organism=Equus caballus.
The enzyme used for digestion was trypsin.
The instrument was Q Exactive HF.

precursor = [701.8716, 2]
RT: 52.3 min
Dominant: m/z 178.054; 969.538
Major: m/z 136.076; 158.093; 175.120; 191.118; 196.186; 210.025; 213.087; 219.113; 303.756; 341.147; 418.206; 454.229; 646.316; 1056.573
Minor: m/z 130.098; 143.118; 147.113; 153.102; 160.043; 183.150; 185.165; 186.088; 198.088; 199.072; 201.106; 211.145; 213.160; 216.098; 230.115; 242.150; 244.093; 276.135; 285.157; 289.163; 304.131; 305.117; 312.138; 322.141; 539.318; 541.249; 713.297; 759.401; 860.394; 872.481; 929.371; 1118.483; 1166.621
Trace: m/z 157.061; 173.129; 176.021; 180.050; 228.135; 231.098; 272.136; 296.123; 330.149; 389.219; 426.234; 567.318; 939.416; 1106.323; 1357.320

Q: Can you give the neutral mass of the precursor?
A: 1401.729 Da [(m/z − 1.00728) × 2].

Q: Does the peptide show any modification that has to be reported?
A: No, there is none to report.

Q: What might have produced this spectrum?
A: AFQSPLILDENR
P(correct): 99%

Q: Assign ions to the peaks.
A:
mz,ion
175.120,y1
289.163,y2
418.206,y3
646.316,y5
759.401,y6
872.481,y7
969.538,y8
1056.573,y9
219.113,b2
158.093,y1-17
272.136,y2-17
1166.621,y10-18
330.149,b3-17
191.118,a2
426.234,int(QSPL)
Another precursor seems to contribute: LPDQLPMTEFSEGDNHDR (3+, m/z 700.98): b2 211.145, b4 454.229, y4 541.249, b5 567.318, y6 713.297, y8 929.371